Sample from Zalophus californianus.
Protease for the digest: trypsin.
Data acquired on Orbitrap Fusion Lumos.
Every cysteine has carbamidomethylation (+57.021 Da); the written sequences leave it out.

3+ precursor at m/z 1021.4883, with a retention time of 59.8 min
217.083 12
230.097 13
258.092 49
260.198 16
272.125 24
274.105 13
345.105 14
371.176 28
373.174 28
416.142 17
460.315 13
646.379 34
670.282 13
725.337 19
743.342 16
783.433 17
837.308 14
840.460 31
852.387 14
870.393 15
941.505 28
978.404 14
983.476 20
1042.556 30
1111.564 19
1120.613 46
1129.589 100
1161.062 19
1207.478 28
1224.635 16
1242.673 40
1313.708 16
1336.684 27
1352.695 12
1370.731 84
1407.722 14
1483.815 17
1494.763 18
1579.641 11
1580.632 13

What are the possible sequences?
{"VGDTPCIGSGGYADNDIGAISTTGHGESILK": "high, 99%"}

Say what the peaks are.
ion	m/z
int. DT	217.083
int. PC-CO	230.097
int. PC	258.092
y_2+	260.198
b_3+	272.125
int. GDT	274.105
int. DND	345.105
int. PCI	371.176
b_4+	373.174
int. ADND	416.142
y_4+	460.315
y_6+	646.379
b_7-H2O+	725.337
b_7+	743.342
y_7+	783.433
y_8+	840.460
y_9+	941.505
y_10+	1042.556
y_11+	1129.589
y_12+	1242.673
y_13+	1313.708
y_14+	1370.731
y_15+	1483.815
b_16+	1579.641
b_16+ iso1	1580.632

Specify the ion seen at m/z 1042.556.
m/z 1042.556 is identified as y_10+, representing the last 10 residues (TTGHGESILK), charge 1+.

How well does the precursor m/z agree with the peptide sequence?
theoretical_mz=1021.4839; error=+4.3 ppm.